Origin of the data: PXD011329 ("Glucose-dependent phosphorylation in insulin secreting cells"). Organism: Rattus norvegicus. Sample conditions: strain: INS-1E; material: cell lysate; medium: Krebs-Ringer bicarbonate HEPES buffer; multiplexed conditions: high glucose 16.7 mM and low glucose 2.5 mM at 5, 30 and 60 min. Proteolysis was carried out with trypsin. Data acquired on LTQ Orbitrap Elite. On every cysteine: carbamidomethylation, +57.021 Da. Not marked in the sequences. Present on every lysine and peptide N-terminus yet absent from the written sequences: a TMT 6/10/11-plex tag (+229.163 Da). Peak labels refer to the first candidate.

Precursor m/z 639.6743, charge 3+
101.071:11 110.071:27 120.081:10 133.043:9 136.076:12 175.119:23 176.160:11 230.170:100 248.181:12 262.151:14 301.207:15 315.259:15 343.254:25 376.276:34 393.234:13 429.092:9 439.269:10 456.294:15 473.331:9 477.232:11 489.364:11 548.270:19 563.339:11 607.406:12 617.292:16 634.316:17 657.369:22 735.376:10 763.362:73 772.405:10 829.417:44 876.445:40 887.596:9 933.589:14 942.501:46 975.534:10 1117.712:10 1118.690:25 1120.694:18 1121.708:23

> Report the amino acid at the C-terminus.
It is arginine (R).

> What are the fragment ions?
230.17 (whole tag), 763.36 (b(5)), 942.50 (y(9)), 829.42 (y(8)), 876.45 (b(6)), 175.12 (y(1)), 657.37 (y(6)), 548.27 (b(3)), 617.29 (b(4)-H2O), 456.29 (y(4)), 477.23 (b(2)), 101.07 (immonium Q), 439.27 (y(4)-NH3), 133.04 (immonium C(cam))

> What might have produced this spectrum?
SCASQLVLGDNSPALR
How sure: firm
Other candidates: none in contention

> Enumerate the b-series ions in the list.
b2, b3, b5 and b6.